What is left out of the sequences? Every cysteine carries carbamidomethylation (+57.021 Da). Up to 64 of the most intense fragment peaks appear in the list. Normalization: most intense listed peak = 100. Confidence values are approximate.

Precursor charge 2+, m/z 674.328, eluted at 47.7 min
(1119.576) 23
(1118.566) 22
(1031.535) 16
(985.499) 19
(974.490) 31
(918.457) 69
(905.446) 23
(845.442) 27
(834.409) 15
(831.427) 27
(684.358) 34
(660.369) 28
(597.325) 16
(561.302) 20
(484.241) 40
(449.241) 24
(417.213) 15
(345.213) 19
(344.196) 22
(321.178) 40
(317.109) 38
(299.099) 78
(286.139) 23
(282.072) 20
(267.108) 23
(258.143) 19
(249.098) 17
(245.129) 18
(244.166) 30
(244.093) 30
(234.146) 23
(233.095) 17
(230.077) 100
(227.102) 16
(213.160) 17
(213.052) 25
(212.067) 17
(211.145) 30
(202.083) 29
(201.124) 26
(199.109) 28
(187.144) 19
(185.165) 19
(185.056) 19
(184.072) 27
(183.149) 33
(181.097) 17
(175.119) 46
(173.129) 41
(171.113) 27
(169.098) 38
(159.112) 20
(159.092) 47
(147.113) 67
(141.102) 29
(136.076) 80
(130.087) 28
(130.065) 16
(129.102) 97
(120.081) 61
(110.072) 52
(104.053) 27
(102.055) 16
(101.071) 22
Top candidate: NDSLSFSLYSSK
Confidence: secure
Intensity explained: 50%; Bond coverage: 10 of 11; Observed mass: 1346.641 Da; Order not fixed by the main ion series: N1-D2
Peaks accounted for: 120.081 [Imm-F] | 129.102 [y1-H2O] | 130.087 [y1-NH3] | 136.076 [Imm-Y] | 147.113 [y1] | 173.129 [internal-SL-CO] | 201.124 [internal-SL] | 202.083 [a2] | 212.067 [b2-H2O] | 213.052 [b2-NH3] | 230.077 [b2] | 234.146 [y2] | 299.099 [b3-H2O] | 317.109 [b3] | 321.178 [y3] | 484.241 [y4] | 597.325 [y5] | 684.358 [y6] | 831.427 [y7] | 918.457 [y8] | 1031.535 [y9] | 1118.566 [y10] | 1119.576 [y10 isotope]

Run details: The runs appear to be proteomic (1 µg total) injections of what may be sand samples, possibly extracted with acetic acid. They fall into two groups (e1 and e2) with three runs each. Protease used: trypsin. The data were collected using HCD fragmentation.